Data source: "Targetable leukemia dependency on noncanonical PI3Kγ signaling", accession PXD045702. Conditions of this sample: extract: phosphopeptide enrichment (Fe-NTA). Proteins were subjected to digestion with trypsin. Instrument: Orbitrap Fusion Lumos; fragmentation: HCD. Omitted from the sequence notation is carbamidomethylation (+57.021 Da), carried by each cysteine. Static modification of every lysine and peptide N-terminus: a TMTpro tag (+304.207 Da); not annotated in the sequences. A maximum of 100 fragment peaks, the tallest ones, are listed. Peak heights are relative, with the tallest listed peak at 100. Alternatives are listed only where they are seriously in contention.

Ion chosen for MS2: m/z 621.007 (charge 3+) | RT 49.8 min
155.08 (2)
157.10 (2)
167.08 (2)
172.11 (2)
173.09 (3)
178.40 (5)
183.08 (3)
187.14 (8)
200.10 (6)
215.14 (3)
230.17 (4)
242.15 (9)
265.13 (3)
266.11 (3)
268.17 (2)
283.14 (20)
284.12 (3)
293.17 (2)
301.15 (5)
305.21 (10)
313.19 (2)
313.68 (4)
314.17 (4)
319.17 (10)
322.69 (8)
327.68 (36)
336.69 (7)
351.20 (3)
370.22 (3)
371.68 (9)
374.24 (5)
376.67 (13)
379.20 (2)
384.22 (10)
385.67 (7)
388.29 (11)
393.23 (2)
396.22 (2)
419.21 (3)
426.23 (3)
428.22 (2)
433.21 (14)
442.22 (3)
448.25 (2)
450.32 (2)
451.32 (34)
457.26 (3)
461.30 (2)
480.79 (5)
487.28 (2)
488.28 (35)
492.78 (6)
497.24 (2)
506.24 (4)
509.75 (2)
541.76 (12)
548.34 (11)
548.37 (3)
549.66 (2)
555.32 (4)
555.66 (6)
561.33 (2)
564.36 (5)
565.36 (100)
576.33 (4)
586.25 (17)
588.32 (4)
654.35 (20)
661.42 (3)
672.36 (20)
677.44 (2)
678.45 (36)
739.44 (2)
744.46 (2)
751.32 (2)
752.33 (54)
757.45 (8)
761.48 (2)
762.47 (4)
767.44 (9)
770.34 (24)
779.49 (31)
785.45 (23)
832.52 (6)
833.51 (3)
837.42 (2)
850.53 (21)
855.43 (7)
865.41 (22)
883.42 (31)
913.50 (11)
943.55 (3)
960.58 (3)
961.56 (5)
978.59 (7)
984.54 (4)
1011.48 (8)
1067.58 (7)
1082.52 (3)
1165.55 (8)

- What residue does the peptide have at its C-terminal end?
  Lysine, K.

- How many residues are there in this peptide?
  11 residues in total.

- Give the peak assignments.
  155.08 is int(AT-H2O), 172.11 is int(QA-CO), 173.09 is int(AT), 187.14 is int(TL-CO), 200.10 is int(QA), 215.14 is int(TL), 242.15 is int(IQ), 283.14 is int(QAT-H2O), 301.15 is int(QAT), 305.21 is cleaved tag, 313.19 is int(IQA), 426.23 is int(PSIQ), 451.32 is y1+, 480.79 is y6-H2O++, 488.28 is b2-H3PO4+, 548.34 is y2-NH3+, 565.36 is y2+, 586.25 is b2+, 661.42 is y3-NH3+, 672.36 is b4-H3PO4+, 678.45 is y3+, 752.33 is b4-H2O+, 761.48 is y4-H2O+, 762.47 is y4-NH3+, 770.34 is b4+, 779.49 is y4+, 785.45 is b5-H3PO4+, 832.52 is y5-H2O+, 833.51 is y5-NH3+, 850.53 is y5+, 855.43 is a5+, 865.41 is b5-H2O+, 883.42 is b5+, 913.50 is b6-H3PO4+, 960.58 is y6-H2O+, 961.56 is y6-NH3+, 978.59 is y6+, 984.54 is b7-H3PO4+, 1011.48 is b6+, 1082.52 is b7+, 1165.55 is b8-H2O+

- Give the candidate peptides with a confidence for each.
  S[Phospho]NPSIQATLNK
Match confidence: 0.99
Other contenders: nothing close

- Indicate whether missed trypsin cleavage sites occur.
  Zero missed sites.

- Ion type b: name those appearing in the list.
  b2, b4, b5, b6 and b7.

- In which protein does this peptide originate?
  CREB-regulated transcription coactivator 3 (CRTC3, Q6UUV7), residues 329 to 339.

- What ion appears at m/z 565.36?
  What appears at m/z 565.36 is y2+, namely the last 2 residues (NK), charge 1+.